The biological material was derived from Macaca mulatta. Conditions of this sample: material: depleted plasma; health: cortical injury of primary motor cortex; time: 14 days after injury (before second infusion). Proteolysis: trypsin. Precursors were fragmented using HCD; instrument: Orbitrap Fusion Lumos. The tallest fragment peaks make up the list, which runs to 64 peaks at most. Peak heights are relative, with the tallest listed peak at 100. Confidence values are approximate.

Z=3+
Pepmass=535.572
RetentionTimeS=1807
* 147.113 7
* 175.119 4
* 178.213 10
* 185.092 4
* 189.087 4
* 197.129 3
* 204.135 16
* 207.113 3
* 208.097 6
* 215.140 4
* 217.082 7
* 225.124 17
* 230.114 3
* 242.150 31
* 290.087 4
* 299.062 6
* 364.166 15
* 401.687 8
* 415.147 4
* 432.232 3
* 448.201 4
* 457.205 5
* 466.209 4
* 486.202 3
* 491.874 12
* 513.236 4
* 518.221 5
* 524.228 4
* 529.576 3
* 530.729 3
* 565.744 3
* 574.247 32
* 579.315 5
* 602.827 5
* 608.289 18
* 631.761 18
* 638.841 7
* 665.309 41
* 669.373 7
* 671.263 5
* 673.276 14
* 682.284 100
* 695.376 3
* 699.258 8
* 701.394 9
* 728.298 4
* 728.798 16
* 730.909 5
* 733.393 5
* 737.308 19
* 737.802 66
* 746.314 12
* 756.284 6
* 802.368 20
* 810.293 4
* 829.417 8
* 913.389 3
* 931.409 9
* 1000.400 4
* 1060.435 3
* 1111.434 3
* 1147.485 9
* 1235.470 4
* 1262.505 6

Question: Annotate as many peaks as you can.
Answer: 147.113 y1 +K; 204.135 y2 +G; 364.166 y3 +C(cam); 608.289 y5 +PF; 665.309 y6 +G; 802.368 y7 +H; 401.687 y7 2+; 931.409 y8 +E; 466.209 y8 2+; 530.729 y9 2+ +E; 1147.485 y10 +S; 574.247 y10 2+; 1262.505 y11 +D; 631.761 y11 2+; 682.284 y12 2+ +T; 746.314 y13 2+ +Q; 242.150 b2 +IQ; 457.205 y8-H2O 2+; 673.276 y12-H2O 2+; 737.308 y13-H2O 2+; 737.802 y13-NH3 2+; 225.124 b2-NH3; 189.087 internal-TD-CO; 217.082 internal-TD; 230.114 internal-QT

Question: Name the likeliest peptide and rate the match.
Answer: {"IQTDSEEHGPFC(cam)GK": "99%"}

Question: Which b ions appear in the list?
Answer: b2.

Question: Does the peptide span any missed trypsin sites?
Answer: There are none.

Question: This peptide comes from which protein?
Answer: Mannan-binding lectin serine protease 2 (MASP2, F6SW75), residues 248 to 261 (not unique: other genes encoding it, 1).